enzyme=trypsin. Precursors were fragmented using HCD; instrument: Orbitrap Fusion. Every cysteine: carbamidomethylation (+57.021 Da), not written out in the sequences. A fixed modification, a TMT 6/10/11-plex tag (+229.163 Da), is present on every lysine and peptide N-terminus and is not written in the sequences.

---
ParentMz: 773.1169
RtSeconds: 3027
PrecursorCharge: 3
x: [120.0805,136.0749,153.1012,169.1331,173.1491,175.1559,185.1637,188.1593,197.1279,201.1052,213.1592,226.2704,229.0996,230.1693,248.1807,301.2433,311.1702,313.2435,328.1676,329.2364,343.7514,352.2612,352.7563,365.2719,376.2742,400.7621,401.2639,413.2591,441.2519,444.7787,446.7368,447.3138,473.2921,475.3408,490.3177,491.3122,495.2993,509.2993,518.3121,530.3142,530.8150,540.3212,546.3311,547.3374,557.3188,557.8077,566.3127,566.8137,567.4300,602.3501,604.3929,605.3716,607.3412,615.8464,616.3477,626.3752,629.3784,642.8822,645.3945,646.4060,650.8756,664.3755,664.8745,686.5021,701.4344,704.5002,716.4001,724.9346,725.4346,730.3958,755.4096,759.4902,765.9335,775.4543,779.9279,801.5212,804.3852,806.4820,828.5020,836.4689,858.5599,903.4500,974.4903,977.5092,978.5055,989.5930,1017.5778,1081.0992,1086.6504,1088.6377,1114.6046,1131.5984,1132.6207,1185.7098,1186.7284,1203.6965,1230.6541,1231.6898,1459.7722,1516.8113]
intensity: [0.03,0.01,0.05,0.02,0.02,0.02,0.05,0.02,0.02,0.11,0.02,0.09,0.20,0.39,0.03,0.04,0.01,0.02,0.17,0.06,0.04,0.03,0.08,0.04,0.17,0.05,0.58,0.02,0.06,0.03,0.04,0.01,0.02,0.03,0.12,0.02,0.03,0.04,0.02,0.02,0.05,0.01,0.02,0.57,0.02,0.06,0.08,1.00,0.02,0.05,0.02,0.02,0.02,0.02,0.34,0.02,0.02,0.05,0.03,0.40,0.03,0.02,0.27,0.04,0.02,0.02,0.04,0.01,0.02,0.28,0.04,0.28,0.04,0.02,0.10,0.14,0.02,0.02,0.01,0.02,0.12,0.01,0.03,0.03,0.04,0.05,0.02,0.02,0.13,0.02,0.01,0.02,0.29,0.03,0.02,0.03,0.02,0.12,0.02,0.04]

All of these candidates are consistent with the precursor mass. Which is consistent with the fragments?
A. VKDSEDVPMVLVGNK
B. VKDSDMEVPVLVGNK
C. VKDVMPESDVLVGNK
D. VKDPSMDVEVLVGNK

A. Matches among the b and y ions: 27 for A, 17 for B, 18 for C and 19 for D.

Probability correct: 0.99
Peak identities: 376.2742: y1 +K | 490.3177: y2 +N | 547.3374: y3 +G | 646.4060: y4 +V | 759.4902: y5 +L | 858.5599: y6 +V | 989.5930: y7 +M | 495.2993: y7^2+ | 1086.6504: y8 +P | 1185.7098: y9 +V | 650.8756: y10^2+ +D | 1516.8113: y12 +SE | 329.2364: b1 +V | 343.7514: b2^2+ +K | 801.5212: b3 +D | 401.2639: b3^2+ | 444.7787: b4^2+ +S | 509.2993: b5^2+ +E | 1132.6207: b6 +D | 566.8137: b6^2+ | 1231.6898: b7 +V | 616.3477: b7^2+ | 664.8745: b8^2+ +P | 1459.7722: b9 +M | 730.3958: b9^2+ | 779.9279: b10^2+ +V | 836.4689: b11^2+ +L | 473.2921: y2-17 | 530.3142: y3-17 | 629.3784: y4-17 | 1114.6046: b6-18 | 557.8077: b6-18^2+ | 607.3412: b7-18^2+ | 301.2433: a1 | 1203.6965: a7 | 169.1331: int(VP-28) | 185.1637: int(VL-28) | 197.1279: int(VP) | 201.1052: int(PM-28) | 213.1592: int(VL) | 229.0996: int(PM) | 328.1676: int(VPM) | 441.2519: int(PMVL) | 540.3212: int(PMVLV) | 230.1693: tag ion